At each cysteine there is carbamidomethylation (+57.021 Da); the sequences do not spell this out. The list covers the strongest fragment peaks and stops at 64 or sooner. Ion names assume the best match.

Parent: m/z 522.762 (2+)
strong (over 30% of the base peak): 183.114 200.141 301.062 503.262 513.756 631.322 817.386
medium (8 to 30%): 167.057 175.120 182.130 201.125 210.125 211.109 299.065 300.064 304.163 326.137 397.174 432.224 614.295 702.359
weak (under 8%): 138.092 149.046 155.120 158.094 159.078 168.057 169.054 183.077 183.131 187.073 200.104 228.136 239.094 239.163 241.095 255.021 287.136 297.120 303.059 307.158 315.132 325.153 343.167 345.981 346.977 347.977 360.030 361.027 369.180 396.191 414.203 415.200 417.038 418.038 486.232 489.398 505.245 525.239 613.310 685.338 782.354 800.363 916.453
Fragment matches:
- y7, 817.39
- p-H2O^2, 513.76
- y4, 503.26
- y5, 631.32
- a2, 200.14
- b3-NH3, 326.14
- y6, 702.36
- y5-NH3, 614.30
- y3, 432.22
- y1, 175.12
- b4-NH3, 397.17
- b2-NH3, 211.11
- b2-H2O, 210.13
- y2, 304.16
- b3-H2O, 325.15
- y7-NH3, 800.36
- int DA-CO, 159.08
- y8, 916.45
- y5-H2O^2, 307.16
- int AQ, 200.10
- int DA, 187.07
- b2, 228.14
- y3-NH3, 415.20
- b4-H2O, 396.19
- b4, 414.20
- int DAQ, 315.13
- y5-H2O, 613.31
- b3, 343.17
- y6-NH3, 685.34
- y1-NH3, 158.09
- y2-NH3, 287.14
- y4-NH3, 486.23
- b5-NH3, 525.24
Candidate peptides:
1. QVDAQAQER, near certain, 99%
Modifications: none
Theoretical neutral mass: 1043.4996 Da
Bond coverage: 8 of 8
Precursor neutral mass: 1043.509 Da

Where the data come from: Sample origin: Homo sapiens. Protease for the digest: trypsin. Method used for fragmentation: HCD.